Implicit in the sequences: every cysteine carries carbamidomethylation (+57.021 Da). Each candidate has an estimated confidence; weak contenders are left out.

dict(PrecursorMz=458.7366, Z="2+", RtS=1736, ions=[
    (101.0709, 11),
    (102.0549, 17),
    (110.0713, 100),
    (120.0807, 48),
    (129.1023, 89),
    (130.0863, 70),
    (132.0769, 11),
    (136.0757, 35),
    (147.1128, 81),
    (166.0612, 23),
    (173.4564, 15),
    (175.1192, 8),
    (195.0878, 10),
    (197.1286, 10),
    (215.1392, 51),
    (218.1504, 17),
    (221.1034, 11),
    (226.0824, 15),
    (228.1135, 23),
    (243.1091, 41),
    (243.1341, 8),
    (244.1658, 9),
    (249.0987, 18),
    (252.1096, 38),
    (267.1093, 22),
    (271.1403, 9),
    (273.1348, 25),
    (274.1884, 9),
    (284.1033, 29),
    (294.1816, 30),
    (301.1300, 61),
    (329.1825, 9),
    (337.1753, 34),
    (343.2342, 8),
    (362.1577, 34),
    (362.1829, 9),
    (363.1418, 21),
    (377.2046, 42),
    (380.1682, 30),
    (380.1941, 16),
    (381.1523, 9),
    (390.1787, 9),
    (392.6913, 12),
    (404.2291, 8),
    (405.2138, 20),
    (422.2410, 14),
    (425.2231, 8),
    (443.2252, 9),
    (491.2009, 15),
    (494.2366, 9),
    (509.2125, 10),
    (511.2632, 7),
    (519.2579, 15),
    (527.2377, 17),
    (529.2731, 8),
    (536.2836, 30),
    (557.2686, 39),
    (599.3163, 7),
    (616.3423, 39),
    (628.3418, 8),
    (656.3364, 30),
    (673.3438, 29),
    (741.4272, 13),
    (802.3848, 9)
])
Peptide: LEHNQFK isolated at M+1
ID confidence: 0.90
Formula: C41H62N12O12; Calculated mass: 914.4610 Da; Bonds covered: 6 of 6; Precursor neutral mass: 915.459 Da (M+1 peak)
Peak labels: [(147.1128, "y1 +K"), (294.1816, "y2 +F"), (422.2410, "y3 +Q"), (536.2836, "y4 +N"), (673.3438, "y5 +H"), (337.1753, "y5++"), (802.3848, "y6 +E"), (243.1341, "b2 +LE"), (380.1941, "b3 +H"), (494.2366, "b4 +N"), (129.1023, "y1-H2O"), (130.0863, "y1-NH3"), (404.2291, "y3-H2O"), (405.2138, "y3-NH3"), (519.2579, "y4-NH3"), (392.6913, "y6-H2O++"), (362.1829, "b3-H2O"), (215.1392, "a2"), (363.1418, "internal-EHN-H2O"), (380.1682, "internal-HNQ"), (381.1523, "internal-EHN"), (390.1787, "internal-NQF"), (509.2125, "internal-EHNQ"), (527.2377, "internal-HNQF"), (101.0709, "immonium Q"), (102.0549, "immonium E"), (110.0713, "immonium H"), (120.0807, "immonium F")]

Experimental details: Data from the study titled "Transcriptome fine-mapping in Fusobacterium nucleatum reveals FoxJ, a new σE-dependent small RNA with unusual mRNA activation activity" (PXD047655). Sample: Fusobacterium nucleatum subsp. nucleatum ATCC 23726. Experimental condition: strain: ATCC 23726; material: cells; genome: NZ_CP028109.1. Proteolysis: trypsin. MS2 spectra: HCD, acquired on Orbitrap Fusion.